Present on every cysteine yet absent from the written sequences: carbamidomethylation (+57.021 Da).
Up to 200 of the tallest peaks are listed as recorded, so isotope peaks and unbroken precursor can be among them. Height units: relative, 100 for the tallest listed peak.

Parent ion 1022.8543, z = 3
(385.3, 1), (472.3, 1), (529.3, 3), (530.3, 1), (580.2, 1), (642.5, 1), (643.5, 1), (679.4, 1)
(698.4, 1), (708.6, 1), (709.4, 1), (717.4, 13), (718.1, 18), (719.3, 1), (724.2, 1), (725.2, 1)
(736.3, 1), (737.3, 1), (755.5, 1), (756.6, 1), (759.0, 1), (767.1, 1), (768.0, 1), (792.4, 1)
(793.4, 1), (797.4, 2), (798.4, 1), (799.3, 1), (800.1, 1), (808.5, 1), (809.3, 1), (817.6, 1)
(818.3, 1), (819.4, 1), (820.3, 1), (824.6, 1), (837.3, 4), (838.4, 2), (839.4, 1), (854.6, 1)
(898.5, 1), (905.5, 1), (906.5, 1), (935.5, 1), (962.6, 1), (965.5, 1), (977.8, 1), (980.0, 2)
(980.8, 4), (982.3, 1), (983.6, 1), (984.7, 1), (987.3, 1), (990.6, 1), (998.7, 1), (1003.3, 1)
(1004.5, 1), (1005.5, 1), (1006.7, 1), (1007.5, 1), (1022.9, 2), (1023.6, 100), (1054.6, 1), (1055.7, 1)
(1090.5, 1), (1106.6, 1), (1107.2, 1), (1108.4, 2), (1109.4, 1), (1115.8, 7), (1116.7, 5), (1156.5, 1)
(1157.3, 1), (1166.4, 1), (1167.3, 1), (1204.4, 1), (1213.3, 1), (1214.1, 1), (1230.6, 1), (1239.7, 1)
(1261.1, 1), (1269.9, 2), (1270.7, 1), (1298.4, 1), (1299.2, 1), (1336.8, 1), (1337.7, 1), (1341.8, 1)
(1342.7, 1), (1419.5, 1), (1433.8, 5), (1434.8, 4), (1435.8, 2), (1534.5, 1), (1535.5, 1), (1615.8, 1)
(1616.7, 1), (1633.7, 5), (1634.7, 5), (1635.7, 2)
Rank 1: GEIMPNIPQM(+15.99)SAFWYAVRTAVINAASGR
Est. probability: 0.90
Modified residues: oxidation on M10 | Molecular formula: C136H212N38O39S2 | Calculated monoisotopic mass: 3065.5215 Da | Precursor mass error: +6.4 ppm | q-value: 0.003 | Protein match: Maltose/maltodextrin-binding periplasmic protein (malE, P0AEX9) | Location: 353-380 | Measured neutral mass: 3065.541 Da
Peak identities: 1115.8 y11, 725.2 y14^2+, 1108.4 y20^2+, 1213.3 y22^2+, 642.5 b6, 755.5 b7, 980.8 b9, 643.5 b6 iso1, 756.6 b7 iso1, 1116.7 y11 iso1

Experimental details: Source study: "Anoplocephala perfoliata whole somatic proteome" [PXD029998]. The sample comes from Anoplocephala perfoliata. Sample conditions: material: whole adult worms, somatic protein; extract: soluble cytosolic protein (100,000 g supernatant). Digest: trypsin. Acquisition was done on Orbitrap Fusion. Expect fragment mass errors of up to 0.5 m/z.